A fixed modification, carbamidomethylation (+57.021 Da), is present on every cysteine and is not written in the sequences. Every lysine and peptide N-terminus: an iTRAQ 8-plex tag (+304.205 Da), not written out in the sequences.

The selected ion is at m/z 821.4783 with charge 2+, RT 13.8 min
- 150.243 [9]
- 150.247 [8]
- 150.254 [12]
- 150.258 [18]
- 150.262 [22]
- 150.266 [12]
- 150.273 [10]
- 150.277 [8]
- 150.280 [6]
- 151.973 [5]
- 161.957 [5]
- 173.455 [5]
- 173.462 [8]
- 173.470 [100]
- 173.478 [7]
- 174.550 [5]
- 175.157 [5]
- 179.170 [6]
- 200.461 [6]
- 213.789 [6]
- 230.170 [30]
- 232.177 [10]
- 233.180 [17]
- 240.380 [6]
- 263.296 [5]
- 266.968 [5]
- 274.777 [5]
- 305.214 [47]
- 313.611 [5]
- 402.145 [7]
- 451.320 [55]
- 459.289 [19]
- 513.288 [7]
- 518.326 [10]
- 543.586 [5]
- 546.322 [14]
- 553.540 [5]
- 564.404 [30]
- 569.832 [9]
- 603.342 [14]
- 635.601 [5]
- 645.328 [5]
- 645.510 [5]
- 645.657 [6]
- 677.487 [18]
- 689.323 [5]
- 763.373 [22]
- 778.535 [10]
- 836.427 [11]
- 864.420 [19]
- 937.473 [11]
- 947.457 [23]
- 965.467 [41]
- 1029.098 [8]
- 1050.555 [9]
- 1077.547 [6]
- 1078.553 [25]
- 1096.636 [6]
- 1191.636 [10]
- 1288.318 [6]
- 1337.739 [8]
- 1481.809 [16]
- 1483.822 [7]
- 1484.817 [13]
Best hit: PGSGCTTLLK
Probability: 99%
Modified residues: only the fixed ones
Elemental formula: C57[13C]14H124N18[15N]2O21S
Monoisotopic mass: 1640.9381 Da
Explained intensity: 46%
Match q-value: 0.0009
Measured neutral mass: 1640.942 Da
Residues whose order the peaks leave open: P1-G2
What each peak is:
451.320,y(1)
305.214,cleaved tag
965.467,b(7)
564.404,y(2)
1078.553,b(8)
947.457,b(7)-H2O
763.373,b(5)
864.420,b(6)
459.289,b(2)
677.487,y(3)
603.342,b(4)
546.322,b(3)
937.473,a(7)
836.427,a(6)
518.326,a(3)
778.535,y(4)
1191.636,b(9)
1050.555,a(8)
1096.636,y(7)

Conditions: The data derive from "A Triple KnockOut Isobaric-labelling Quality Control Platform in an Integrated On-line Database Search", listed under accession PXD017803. The sample is from Saccharomyces cerevisiae. Digestion protease: trypsin. Fragment ions were generated by HCD.